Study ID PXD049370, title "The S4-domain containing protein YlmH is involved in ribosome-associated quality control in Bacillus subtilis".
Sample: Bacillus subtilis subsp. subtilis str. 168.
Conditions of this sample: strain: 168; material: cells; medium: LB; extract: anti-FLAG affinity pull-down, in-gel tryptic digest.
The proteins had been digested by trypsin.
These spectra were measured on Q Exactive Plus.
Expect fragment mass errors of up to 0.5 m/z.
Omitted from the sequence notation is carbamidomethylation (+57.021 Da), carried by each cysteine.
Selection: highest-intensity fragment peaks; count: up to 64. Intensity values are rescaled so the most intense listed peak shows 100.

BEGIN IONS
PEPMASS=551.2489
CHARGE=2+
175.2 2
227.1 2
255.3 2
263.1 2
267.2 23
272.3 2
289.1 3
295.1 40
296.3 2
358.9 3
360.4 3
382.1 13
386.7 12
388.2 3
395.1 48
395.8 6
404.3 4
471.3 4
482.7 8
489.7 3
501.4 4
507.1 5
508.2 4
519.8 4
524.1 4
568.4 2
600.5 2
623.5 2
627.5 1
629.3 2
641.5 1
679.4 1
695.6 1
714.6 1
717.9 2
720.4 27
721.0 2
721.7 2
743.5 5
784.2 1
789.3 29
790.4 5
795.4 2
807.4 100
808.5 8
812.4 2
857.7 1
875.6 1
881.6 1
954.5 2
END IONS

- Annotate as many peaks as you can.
  267.2: a2, 295.1: b2, 382.1: b3, 395.1: y7-H2O^2+, 404.3: y7^2+, 720.4: y6, 789.3: y7-H2O, 790.4: y7-H2O isotope, 807.4: y7, 808.5: y7 isotope, 954.5: y8

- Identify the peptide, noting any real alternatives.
  FFSPDMTEK
Estimated probability: 99%

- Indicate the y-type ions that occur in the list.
  y6, y7 and y8.

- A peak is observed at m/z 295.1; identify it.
  At m/z 295.1 the ion is b2, which denotes the first 2 residues (FF), charge 1+.